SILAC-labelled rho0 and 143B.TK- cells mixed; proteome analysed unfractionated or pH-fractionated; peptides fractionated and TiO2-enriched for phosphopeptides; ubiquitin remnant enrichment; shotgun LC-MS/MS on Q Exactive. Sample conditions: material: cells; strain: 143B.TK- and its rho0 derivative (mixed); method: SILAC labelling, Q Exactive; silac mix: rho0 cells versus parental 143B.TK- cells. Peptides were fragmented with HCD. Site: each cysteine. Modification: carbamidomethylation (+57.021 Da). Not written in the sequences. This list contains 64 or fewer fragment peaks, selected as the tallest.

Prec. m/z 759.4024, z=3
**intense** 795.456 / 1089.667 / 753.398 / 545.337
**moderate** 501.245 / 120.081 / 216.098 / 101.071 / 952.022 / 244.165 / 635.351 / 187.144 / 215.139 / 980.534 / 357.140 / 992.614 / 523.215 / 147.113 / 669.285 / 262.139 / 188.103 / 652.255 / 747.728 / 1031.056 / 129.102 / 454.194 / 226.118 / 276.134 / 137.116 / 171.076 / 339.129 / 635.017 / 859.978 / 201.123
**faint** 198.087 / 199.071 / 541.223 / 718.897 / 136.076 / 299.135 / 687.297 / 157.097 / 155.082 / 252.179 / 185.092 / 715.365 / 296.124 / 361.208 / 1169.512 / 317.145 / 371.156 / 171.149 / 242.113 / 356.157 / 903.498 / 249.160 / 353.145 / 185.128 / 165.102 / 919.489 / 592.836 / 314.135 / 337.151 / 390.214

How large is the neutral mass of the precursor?
Subtract 1.00728 from the m/z and multiply the result by 3: 2275.185 Da.

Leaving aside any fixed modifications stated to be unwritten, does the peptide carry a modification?
No modifications to list.

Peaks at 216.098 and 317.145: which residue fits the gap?
The spacing comes out at 101.047. That corresponds to threonine (T), residue mass 101.048.

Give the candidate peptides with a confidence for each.
QSTGPSEPGAFQPPPKPVIVDK (confident)

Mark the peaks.
101.071: a1 | 120.081: immonium F | 129.102: y1-18 | 147.113: y1 | 155.082: internal-GP | 157.097: internal-PS-28 | 185.092: internal-PS | 188.103: a2 | 198.087: b2-18 | 199.071: b2-17 | 216.098: b2 | 226.118: internal-QP | 242.113: internal-GPS | 262.139: y2 | 276.134: internal-FQ | 296.124: internal-PSE-18 | 299.135: b3-18 | 314.135: internal-PSE | 317.145: b3 | 356.157: b4-18 | 357.140: b4-17 | 361.208: y3 | 371.156: internal-GPSE | 454.194: b5-17 | 501.245: internal-PGAFQ | 541.223: b6-17 | 545.337: y10^2+ | 669.285: b7-18 | 687.297: b7 | 753.398: prec-18^3+ | 795.456: y15^2+ | 859.978: y16^2+ | 903.498: y17^2+ | 952.022: y18^2+ | 980.534: y19^2+ | 992.614: y9 | 1031.056: y20^2+ | 1089.667: y10 | 1169.512: b12-18

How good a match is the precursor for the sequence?
A theoretical m/z of 759.4022 puts the error at +0.2 ppm.

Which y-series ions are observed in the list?
y1, y2, y3, y9, y10, y15, y16, y17, y18, y19 and y20.